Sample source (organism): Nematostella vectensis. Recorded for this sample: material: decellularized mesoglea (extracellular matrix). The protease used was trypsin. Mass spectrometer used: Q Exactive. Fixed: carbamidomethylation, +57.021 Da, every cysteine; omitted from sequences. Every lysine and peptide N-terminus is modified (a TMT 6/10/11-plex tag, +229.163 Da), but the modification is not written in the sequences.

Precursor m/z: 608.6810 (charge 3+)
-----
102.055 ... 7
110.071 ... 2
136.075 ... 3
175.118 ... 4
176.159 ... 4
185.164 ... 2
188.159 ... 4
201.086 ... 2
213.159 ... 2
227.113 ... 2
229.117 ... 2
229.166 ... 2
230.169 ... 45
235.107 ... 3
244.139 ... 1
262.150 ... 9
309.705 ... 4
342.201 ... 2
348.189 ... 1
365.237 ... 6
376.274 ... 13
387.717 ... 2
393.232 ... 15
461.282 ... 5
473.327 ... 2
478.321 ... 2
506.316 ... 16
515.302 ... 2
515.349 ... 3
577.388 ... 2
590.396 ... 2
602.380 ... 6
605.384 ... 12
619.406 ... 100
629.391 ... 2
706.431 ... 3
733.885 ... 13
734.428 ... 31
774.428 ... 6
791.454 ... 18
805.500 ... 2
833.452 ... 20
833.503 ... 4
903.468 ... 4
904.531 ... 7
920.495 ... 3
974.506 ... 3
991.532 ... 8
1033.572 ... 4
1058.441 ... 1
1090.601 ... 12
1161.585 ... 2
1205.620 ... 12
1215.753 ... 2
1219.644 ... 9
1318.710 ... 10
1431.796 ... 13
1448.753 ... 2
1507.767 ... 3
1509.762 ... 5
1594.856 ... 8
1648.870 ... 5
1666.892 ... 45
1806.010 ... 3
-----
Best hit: YLVEVAEGDSRK
Estimated probability: 0.99
Elemental formula: C75[13C]8H136N18[15N]2O25
Calculated monoisotopic mass: 1823.0195 Da
Precursor error: +0.9 ppm
Intensity explained: 71%
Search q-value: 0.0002
Organism: Nematostella vectensis
Neutral mass: 1823.021 Da
Fragment ions: immonium E (102.055), immonium Y (136.075), LV-CO internal (185.164), AE internal (201.086), LV internal (213.159), VE internal (229.117), whole tag (230.169), SR internal (244.139), LVE internal (342.201), a(1) (365.237), y(1) (376.274), y(5)-NH3++ (387.717), b(1) (393.232), a(2) (478.321), b(2) (506.316), y(2)-NH3 (515.349), a(3) (577.388), y(3)-NH3 (602.380), b(3) (605.384), y(3) (619.406), a(4) (706.431), b(4) (734.428), y(5)-NH3 (774.428), y(5) (791.454), y(6)-NH3 (903.468), b(6) (904.531), y(6) (920.495), y(7)-NH3 (974.506), y(7) (991.532), b(7) (1033.572), b(8) (1090.601), b(9) (1205.620), y(9) (1219.644), y(10) (1318.710), y(11) (1431.796), b(11) (1448.753)